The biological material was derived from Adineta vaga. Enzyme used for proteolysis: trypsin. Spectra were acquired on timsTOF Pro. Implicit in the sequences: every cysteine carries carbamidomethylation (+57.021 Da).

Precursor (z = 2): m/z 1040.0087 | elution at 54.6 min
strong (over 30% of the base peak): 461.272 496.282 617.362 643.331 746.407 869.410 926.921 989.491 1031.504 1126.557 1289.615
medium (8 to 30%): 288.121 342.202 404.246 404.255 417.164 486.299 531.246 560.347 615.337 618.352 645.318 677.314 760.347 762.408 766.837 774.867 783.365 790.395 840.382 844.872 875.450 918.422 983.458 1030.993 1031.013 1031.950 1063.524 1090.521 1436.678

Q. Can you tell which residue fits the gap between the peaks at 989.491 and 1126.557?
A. Between the peaks lies a gap of 137.066, matching histidine (H), for which the residue mass is 137.059.

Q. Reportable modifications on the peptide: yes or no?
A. Negative.

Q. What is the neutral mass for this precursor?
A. 2078.003 Da, which is the difference m/z − 1.00728 multiplied by 2.

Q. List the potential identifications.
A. LIDTAEFYHNEEGVGSGLK
Reliability: 99%

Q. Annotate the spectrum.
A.
404.246 → y4
461.272 → y5
560.347 → y6
617.362 → y7
746.407 → y8
875.450 → y9
989.491 → y10
1126.557 → y11
1289.615 → y12
645.318 → y12 2+
1436.678 → y13
783.365 → y14 2+
869.410 → y16 2+
926.921 → y17 2+
983.458 → y18 2+
342.202 → b3
643.331 → b6
790.395 → b7
1090.521 → b9
760.347 → b13 2+
496.282 → b5-H2O
615.337 → a6
762.408 → a7
1030.993 → prec-H2O 2+
1031.504 → prec-NH3 2+
288.121 → internal DTA
417.164 → internal DTAE

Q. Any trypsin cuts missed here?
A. Missed cleavages: none.

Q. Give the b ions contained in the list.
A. b3, b6, b7, b9 and b13.